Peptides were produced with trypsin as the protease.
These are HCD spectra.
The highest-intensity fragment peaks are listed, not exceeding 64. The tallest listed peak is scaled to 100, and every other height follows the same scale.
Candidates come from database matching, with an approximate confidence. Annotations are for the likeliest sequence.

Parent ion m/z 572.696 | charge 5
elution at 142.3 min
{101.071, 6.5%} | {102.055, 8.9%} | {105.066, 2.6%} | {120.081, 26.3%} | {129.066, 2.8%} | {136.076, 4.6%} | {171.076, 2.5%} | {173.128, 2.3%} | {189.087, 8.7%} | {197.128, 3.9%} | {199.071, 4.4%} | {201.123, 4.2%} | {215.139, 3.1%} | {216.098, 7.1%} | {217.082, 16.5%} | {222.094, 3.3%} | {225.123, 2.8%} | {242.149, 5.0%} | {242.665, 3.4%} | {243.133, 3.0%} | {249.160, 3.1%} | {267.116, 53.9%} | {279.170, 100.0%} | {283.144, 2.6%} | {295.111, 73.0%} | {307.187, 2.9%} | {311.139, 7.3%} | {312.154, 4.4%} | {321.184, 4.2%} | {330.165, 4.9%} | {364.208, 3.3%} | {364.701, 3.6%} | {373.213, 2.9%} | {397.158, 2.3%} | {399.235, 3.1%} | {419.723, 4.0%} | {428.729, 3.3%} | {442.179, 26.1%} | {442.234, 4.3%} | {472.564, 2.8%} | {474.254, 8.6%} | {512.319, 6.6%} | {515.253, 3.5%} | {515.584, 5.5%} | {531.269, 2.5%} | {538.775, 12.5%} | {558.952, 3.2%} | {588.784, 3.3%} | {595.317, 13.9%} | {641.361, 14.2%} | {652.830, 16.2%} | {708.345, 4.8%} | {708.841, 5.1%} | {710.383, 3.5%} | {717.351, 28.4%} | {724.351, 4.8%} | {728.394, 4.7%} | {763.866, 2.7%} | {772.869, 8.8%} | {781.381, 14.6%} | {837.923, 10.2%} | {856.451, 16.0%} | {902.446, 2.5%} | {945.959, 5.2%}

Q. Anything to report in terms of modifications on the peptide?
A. No, nothing to report.

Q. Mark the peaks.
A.
  101.071 Imm-Q
  102.055 Imm-E
  312.154 LES-18 internal
  321.184 b5(2+)
  330.165 LES internal
  364.701 b6(2+)
  399.235 b3
  419.723 b7-18(2+)
  428.729 b7(2+)
  474.254 y8(2+)
  512.319 b4
  538.775 y9(2+)
  558.952 y14(3+)
  595.317 y10(2+)
  641.361 b5
  652.830 y11(2+)
  708.345 y12-18(2+)
  708.841 y12-17(2+)
  710.383 b6-18
  717.351 y12(2+)
  728.394 b6
  772.869 y13-17(2+)
  781.381 y13(2+)
  837.923 y14(2+)
  856.451 b7
  902.446 y15(2+)
  945.959 y16(2+)

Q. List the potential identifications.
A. IRELESQISELQEDLESERASRNK
Reliability: high, 99%
Lower-ranked matches: none

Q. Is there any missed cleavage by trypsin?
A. Missed after R2, R19 and R22; count 3.